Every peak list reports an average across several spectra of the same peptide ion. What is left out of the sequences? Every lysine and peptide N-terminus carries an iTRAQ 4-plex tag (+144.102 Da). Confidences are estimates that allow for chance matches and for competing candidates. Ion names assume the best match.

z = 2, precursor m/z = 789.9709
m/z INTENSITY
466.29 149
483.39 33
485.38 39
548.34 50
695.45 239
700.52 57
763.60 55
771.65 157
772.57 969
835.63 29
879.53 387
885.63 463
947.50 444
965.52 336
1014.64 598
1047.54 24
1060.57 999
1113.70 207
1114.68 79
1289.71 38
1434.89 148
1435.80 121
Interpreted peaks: 1060.57 [b9-H2O], 772.57 [y6], 1014.64 [y8], 885.63 [y7], 947.50 [b8-H2O], 965.52 [b8], 1113.70 [y9], 466.29 [b3], 1114.68 [y9 isotope], 483.39 [y3-H2O]
Rank 1: GYTVELASLPLK
Posterior probability: 0.90
Other possibilities: nothing close
Calculated mass: 1577.9272 Da; Backbone bonds with an ion: 5 of 11; Source protein: Photosynthetic NDH subunit of subcomplex B 1, chloroplastic (PNSB1, Q9S9N6); Position in protein: 99-110; Organism: Arabidopsis thaliana; Order taken from the database: G1-T3, A7-S8, L9-K12

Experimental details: Source organism: Arabidopsis thaliana. Fragmented by CID. Fragment m/z values are accurate only to about 0.5.